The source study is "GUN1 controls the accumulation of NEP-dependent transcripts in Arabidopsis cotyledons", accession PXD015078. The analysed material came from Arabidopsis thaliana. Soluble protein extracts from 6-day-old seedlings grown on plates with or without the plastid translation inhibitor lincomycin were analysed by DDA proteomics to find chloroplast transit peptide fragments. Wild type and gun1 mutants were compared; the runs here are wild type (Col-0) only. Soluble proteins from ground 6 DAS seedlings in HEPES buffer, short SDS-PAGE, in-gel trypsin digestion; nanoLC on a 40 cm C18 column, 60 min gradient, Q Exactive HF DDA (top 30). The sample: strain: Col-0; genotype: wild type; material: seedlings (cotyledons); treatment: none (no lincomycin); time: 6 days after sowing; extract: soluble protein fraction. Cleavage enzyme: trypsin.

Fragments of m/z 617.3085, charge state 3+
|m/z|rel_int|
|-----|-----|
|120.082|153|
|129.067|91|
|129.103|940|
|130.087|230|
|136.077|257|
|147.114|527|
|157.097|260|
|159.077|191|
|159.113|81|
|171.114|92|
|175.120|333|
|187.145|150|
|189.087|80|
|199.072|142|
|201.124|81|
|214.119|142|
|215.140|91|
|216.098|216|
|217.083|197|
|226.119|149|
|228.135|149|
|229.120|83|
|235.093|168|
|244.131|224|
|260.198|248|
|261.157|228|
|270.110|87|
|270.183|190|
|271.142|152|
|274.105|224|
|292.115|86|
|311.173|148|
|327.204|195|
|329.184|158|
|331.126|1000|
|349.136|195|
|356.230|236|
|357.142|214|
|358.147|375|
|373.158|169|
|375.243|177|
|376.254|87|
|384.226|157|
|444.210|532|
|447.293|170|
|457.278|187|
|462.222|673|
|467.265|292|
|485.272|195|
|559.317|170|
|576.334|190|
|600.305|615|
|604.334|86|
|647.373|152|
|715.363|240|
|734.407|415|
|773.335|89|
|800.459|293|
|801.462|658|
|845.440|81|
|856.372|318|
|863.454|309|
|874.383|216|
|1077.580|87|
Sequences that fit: {"[+27.9949]-DATDDKVTIESAEATKK": "20%", "DAT[+27.9949]DDKVTIESAEATKK": "20%", "another sequence or form": "60%"}
Positional isomers that this scan does not fully resolve.
Annotated peaks (first sequence): y1+ = 147.114, y3+ = 376.254, y4+ = 447.293, y5+ = 576.334, y6+ = 647.373, y7+ = 734.407, y8+ = 863.454, y10+ = 1077.580, b7+ = 773.335, b8+ = 874.383, y1-H2O+ = 129.103, y1-NH3+ = 130.087, y5-NH3+ = 559.317, y8-H2O+ = 845.440, b8-H2O+ = 856.372